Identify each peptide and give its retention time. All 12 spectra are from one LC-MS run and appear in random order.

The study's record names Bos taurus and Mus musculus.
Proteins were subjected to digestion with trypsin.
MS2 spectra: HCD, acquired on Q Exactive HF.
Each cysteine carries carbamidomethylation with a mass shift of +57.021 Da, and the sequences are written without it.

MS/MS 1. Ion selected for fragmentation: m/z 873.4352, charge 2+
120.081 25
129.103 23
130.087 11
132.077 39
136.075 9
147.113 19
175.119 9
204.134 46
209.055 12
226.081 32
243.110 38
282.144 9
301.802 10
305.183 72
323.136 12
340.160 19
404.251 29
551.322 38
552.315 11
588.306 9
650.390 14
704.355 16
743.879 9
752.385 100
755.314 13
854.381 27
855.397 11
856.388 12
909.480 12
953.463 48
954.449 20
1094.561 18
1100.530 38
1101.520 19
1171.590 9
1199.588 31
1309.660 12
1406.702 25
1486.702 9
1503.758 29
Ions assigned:
ion	m/z
y14^2	752.39
y3	305.18
y2	204.13
b2	243.11
y5	551.32
b2-NH3	226.08
y14	1503.76
y4	404.25
y13	1406.70
imm(F)	120.08
y1-H2O	129.10
y1	147.11
b3	340.16
y10	1094.56
y6	650.39
y12	1309.66
b3-NH3	323.14
y8	909.48
y1-NH3	130.09
y14-NH3^2	743.88
int(PPS)	282.14
Ranking:
1. NQPPSQGQCVVFVTGK (prob. 0.99)
RT: 51.0 min

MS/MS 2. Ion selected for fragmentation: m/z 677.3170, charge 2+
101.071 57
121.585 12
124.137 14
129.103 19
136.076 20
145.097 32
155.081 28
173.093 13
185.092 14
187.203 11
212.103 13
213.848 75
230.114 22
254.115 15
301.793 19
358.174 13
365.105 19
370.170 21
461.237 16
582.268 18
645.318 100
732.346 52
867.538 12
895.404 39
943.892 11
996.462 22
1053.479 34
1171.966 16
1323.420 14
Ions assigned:
ion	m/z
y6	645.32
imm(Q)	101.07
y7	732.35
y8	895.40
y10	1053.48
a2	145.10
b2-H2O	155.08
int(TQ)	230.11
y9	996.46
int(PSGQ)	370.17
imm(Y)	136.08
y1-H2O	129.10
y11-H2O^2	582.27
y4	461.24
int(SP)	185.09
b2	173.09
b4	358.17
int(TQ-H2O)	212.10
Ranking:
1. ATQGTYSPSGQEK (prob. 0.99)
RT: 21.0 min

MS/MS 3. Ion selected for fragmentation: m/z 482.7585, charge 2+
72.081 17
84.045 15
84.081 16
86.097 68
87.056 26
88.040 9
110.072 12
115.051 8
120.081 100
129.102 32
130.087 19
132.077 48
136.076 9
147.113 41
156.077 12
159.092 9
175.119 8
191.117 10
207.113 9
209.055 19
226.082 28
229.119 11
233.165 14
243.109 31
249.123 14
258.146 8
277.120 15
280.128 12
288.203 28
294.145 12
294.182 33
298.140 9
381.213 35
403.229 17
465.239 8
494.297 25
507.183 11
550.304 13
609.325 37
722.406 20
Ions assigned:
ion	m/z
imm(F)	120.08
imm(L/I)	86.10
y1	147.11
y5	609.33
y3	381.21
y2	294.18
y1-H2O	129.10
b2	243.11
b2-NH3	226.08
a1	87.06
y4	494.30
y6	722.41
y1-NH3	130.09
imm(K-NH3)	84.08
imm(Q-NH3)	84.05
int(ID)	229.12
imm(D)	88.04
Ranking:
1. NQIDLSFK (prob. 0.99)
RT: 55.9 min

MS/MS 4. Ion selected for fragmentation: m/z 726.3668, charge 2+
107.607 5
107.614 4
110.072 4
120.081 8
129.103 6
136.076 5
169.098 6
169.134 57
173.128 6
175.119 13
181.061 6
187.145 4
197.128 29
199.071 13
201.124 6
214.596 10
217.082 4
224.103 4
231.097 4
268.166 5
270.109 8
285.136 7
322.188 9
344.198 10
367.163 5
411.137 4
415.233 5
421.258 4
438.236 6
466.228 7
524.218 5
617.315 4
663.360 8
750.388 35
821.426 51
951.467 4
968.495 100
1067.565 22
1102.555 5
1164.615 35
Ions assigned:
ion	m/z
y8	968.50
int(PV-CO)	169.13
y7	821.43
y6	750.39
y10	1164.62
int(PV)	197.13
y9	1067.57
b2-H2O	199.07
y1	175.12
int(PVF)	344.20
y2	322.19
imm(F)	120.08
y5	663.36
b3-H2O	270.11
b5-H2O	466.23
int(AP)	169.10
b4-H2O	367.16
int(APVF)	415.23
int(APV)	268.17
y8-NH3	951.47
b2	217.08
y3	421.26
Ranking:
1. ESAPVFASNQVFR (prob. 0.99)
RT: 64.2 min

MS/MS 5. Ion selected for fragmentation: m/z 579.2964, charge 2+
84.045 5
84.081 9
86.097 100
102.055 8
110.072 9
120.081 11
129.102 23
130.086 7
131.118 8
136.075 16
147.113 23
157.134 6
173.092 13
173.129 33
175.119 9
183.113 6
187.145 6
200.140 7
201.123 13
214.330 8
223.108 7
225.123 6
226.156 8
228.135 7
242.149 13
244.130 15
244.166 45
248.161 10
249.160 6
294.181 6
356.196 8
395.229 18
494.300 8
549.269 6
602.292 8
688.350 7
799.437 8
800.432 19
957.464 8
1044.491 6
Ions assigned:
ion	m/z
imm(L/I)	86.10
a2	173.13
y1-H2O	129.10
y1	147.11
y3	395.23
imm(Y)	136.08
b2	201.12
imm(F)	120.08
y2	248.16
imm(K-NH3)	84.08
y8	957.46
y4	494.30
imm(E)	102.06
y1-NH3	130.09
y9	1044.49
b2-H2O	183.11
imm(E-H2O)	84.05
Ranking:
1. LSGNEYVFTK (prob. 0.99)
RT: 48.7 min

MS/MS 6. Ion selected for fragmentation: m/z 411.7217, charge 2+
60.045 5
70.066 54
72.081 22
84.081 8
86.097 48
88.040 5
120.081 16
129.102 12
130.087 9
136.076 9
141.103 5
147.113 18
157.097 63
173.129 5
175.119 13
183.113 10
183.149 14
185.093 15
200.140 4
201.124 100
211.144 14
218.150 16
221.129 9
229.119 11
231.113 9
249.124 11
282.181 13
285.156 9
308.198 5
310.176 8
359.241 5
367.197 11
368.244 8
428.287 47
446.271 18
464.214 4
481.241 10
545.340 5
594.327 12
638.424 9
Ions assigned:
ion	m/z
a2	201.12
imm(L/I)	86.10
y1	147.11
y5	594.33
y1-H2O	129.10
b2	229.12
y3	367.20
y4	481.24
imm(Y)	136.08
int(LNG)	285.16
y1-NH3	130.09
y2	310.18
imm(K-NH3)	84.08
a1	88.04
y4-NH3	464.21
Ranking:
1. DLLNGYK (prob. 0.99)
RT: 47.4 min

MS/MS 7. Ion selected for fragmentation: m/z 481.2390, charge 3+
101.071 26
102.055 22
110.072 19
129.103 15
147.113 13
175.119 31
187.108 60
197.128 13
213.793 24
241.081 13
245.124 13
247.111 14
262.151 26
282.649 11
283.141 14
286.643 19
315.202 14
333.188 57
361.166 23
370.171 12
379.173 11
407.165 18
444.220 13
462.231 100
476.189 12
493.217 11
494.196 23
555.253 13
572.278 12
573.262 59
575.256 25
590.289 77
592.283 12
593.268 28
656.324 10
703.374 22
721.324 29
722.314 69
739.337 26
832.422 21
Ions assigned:
ion	m/z
y4	462.23
y5	590.29
b7-NH3	722.31
int(SV)	187.11
y5-NH3	573.26
y3	333.19
y1	175.12
b7-H2O	721.32
b6-NH3	593.27
a1	101.07
b7	739.34
y2	262.15
b7-H2O^2	361.17
b5-NH3	494.20
imm(E)	102.06
y6	703.37
y7	832.42
imm(H)	110.07
y5-H2O^2	286.64
b4-NH3	407.17
b5-H2O^2	247.11
y4-H2O	444.22
y2-NH3	245.12
b7^2	370.17
b6-H2O	592.28
y5-H2O	572.28
b5-H2O	493.22
Ranking:
1. QGTHSVEIQEASR (prob. 0.99)
RT: 27.3 min

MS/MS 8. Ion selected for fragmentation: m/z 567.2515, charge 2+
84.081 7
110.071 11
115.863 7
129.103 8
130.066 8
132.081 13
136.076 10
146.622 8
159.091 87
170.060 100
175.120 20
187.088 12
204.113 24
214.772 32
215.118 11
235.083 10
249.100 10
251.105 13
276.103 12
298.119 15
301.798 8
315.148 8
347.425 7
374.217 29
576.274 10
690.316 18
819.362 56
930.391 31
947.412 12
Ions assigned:
ion	m/z
imm(W)	159.09
y7	819.36
y8-NH3	930.39
y3	374.22
y1	175.12
y6	690.32
b2-NH3	298.12
y8	947.41
y5	576.27
b2	315.15
Ranking:
1. WQENSDQAR (prob. 0.99)
RT: 21.0 min

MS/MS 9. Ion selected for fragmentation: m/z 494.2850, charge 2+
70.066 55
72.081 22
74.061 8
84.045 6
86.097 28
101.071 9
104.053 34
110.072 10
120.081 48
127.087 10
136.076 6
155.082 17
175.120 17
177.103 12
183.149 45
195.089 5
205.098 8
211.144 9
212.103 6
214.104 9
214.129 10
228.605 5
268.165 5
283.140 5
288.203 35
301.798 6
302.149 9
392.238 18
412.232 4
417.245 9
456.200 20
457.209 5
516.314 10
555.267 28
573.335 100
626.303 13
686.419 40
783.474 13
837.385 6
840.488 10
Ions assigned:
ion	m/z
y5	573.34
imm(P)	70.07
imm(F)	120.08
int(PL-CO)	183.15
y6	686.42
y2	288.20
imm(L/I)	86.10
imm(V)	72.08
y7^2	392.24
int(GP)	155.08
y1	175.12
y7	783.47
a2	177.10
y8	840.49
int(GP-CO)	127.09
y4	516.31
int(PL)	211.14
b3	302.15
y3	417.25
b2	205.10
imm(E-H2O)	84.05
int(GPL)	268.17
y8-NH3^2	412.23
Ranking:
1. FGPLGVELR (prob. 0.99)
RT: 70.5 min

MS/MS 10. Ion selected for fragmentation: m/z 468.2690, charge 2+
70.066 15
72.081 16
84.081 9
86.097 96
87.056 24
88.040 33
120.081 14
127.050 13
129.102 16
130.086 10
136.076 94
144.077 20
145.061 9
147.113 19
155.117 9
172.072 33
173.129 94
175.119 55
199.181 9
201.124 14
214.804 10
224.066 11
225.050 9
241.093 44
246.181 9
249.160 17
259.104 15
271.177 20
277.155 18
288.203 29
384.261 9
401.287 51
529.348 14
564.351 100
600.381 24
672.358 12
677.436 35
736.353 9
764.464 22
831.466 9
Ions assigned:
ion	m/z
y4	564.35
imm(L/I)	86.10
int(SI-CO)	173.13
imm(Y)	136.08
y1	175.12
y3	401.29
b3-H2O	241.09
y5	677.44
b2	172.07
y2	288.20
a1	87.06
y6	764.46
a2	144.08
y2-NH3	271.18
int(IY)	277.16
int(IY-CO)	249.16
b3	259.10
int(SI)	201.12
int(GS-H2O)	127.05
y3-NH3	384.26
int(GS)	145.06
Ranking:
1. NGSIYILR (prob. 0.99)
RT: 55.6 min

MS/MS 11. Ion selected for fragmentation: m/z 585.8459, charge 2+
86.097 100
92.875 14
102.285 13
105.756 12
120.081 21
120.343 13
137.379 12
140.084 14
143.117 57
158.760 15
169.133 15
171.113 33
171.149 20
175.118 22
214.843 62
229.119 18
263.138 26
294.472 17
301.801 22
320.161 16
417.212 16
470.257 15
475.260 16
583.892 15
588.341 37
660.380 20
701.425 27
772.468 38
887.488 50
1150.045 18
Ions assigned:
ion	m/z
imm(L/I)	86.10
a2	143.12
y8	887.49
y7	772.47
y5	588.34
b2	171.11
y6	701.43
y1	175.12
int(LD)	229.12
y4	475.26
b5	470.26
Ranking:
1. GILDALLQTAR (prob. 0.95)
RT: 94.1 min

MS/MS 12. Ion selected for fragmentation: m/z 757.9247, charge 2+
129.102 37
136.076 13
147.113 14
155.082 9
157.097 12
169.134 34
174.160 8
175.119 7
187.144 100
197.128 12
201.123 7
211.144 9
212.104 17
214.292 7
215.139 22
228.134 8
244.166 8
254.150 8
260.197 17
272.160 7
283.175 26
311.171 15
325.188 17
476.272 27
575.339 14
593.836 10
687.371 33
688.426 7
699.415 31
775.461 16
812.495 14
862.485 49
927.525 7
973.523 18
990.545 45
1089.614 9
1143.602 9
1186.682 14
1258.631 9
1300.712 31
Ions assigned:
ion	m/z
a2	187.14
y8	862.49
y9	990.55
y1-H2O	129.10
y13	1300.71
y4	476.27
b2	215.14
y9-NH3	973.52
y2	260.20
int(GGP)	212.10
int(PVQ)	325.19
y7	775.46
b4-H2O	311.17
y1	147.11
y5	575.34
b2-H2O	197.13
y11^2	593.84
y10	1089.61
int(GP)	155.08
b3-H2O	254.15
a3	244.17
int(VQ)	228.13
b3	272.16
y6	688.43
int(SL)	201.12
Ranking:
1. TLGGPVQSSLVSELK (prob. 0.99)
RT: 69.9 min